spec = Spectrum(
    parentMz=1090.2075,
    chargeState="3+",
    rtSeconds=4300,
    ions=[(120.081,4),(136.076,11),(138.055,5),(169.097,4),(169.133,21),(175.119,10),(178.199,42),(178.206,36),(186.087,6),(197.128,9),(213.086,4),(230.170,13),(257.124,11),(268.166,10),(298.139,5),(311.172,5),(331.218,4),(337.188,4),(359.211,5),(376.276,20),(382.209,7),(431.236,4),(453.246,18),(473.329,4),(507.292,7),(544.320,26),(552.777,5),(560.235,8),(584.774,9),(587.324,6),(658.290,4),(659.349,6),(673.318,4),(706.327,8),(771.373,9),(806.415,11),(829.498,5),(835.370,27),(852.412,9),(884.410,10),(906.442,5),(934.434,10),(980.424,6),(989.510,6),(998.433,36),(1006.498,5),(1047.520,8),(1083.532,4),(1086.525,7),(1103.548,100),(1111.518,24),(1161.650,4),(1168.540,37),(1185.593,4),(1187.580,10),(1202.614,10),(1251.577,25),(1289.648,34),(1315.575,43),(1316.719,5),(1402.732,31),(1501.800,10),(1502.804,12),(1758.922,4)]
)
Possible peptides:
1) (tmt)-EM(ox)AEEYLGM(ox)PVANAVISVPAEFDLQQR (0.99)
PTMs: a TMT 6/10/11-plex tag on the N-terminus, oxidation on M2 and oxidation on M9; Chemical formula: C140[13C]4H227N34[15N]O47S2; Calculated mass: 3267.5995 Da; Mass error: +0.4 ppm; Share of listed intensity explained: 75%; Bonds covered: 18 of 26; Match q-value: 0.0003; Source protein: Heat shock 70 kDa protein 13 (Hspa13, Q8BM72); Organism: Mus musculus; Residues whose order the peaks leave open: M2-E4, P10-A14, A20-E21
Peaks accounted for: 120.081 immonium F | 136.076 immonium Y | 169.097 internal PA | 169.133 internal PV-CO | 175.119 y1+ | 186.087 internal AN | 197.128 internal PV | 230.170 intact tag | 257.124 internal QQ | 268.166 internal PVA | 298.139 internal PAE | 331.218 a1+ | 359.211 b1+ | 382.209 internal PVAN | 431.236 y3+ | 453.246 internal PVANA | 544.320 y4+ | 560.235 internal PAEFD | 659.349 y5+ | 673.318 internal PAEFDL | 706.327 b4+ | 771.373 b5-CH4SO+ | 806.415 y6+ | 835.370 b5+ | 934.434 b6-CH4SO+ | 980.424 b6-H2O+ | 998.433 b6+ | 1006.498 y8+ | 1047.520 b7-CH4SO+ | 1086.525 y9-NH3+ | 1103.548 y9+ | 1111.518 b7+ | 1168.540 b8+ | 1185.593 y10-NH3+ | 1202.614 y10+ | 1251.577 b9-CH4SO+ | 1289.648 y11+ | 1315.575 b9+ | 1402.732 y12+ | 1501.800 y13+ | 1502.804 y13+ isotope

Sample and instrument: The sample under study is from Mus musculus. Conditions of this sample: run type: fraction series; material: liver; genotype: Hlcs floxed; time: 24 h fasted; tmt mix: eGFP-injected control and iCre-injected Hlcs liver knockout; fraction: 15. Proteolytic enzyme: trypsin. Precursors were fragmented using HCD; instrument: Orbitrap Fusion Lumos.